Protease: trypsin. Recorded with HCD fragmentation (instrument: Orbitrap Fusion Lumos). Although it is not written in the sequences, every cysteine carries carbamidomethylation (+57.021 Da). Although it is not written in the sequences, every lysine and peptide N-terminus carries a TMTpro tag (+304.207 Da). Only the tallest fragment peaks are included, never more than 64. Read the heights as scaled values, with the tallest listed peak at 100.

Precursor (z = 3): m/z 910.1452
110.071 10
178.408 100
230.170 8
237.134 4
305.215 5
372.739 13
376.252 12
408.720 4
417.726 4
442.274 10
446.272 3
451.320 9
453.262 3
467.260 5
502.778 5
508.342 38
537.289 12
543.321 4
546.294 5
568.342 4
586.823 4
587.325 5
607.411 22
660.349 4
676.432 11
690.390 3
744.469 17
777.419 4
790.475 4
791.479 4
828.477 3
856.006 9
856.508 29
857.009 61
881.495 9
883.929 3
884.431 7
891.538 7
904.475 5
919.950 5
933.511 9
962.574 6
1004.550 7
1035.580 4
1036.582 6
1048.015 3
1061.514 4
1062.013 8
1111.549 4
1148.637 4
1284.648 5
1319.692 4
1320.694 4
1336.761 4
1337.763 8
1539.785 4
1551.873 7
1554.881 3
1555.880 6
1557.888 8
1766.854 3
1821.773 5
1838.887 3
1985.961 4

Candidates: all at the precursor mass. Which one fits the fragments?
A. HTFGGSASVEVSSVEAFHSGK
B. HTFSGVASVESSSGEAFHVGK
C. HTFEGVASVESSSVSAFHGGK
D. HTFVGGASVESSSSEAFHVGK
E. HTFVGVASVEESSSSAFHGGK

B: HTFSGVASVESSSGEAFHVGK. Match counts for b and y ions: 5 for A, 24 for B, 5 for C, 14 for D and 5 for E.

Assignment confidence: firm, 99%
Explained peaks: 508.342 -> y2 | 607.411 -> y3 | 744.469 -> y4 | 372.739 -> y4^2 | 537.289 -> b8-H2O^2 | 110.071 -> immonium H | 442.274 -> b1 | 451.320 -> y1 | 933.511 -> b6 | 1062.013 -> b18^2 isotope | 891.538 -> y5 | 1004.550 -> b7 | 962.574 -> y6 | 305.215 -> whole tag | 904.475 -> prec-NH3^3 | 502.778 -> b7^2 | 467.260 -> b6^2 | 546.294 -> b8^2 | 587.325 -> b9-H2O^2 isotope | 1320.694 -> b10 isotope | 586.823 -> b9-H2O^2 | 417.726 -> b5^2 | 1061.514 -> b18^2 | 1319.692 -> b10 | 660.349 -> b10^2 | 1148.637 -> y8 | 777.419 -> b4 | 543.321 -> b2 | 408.720 -> b5-H2O^2 | 690.390 -> b3 | 883.929 -> b15^2 | 1766.854 -> b15 | 446.272 -> y5^2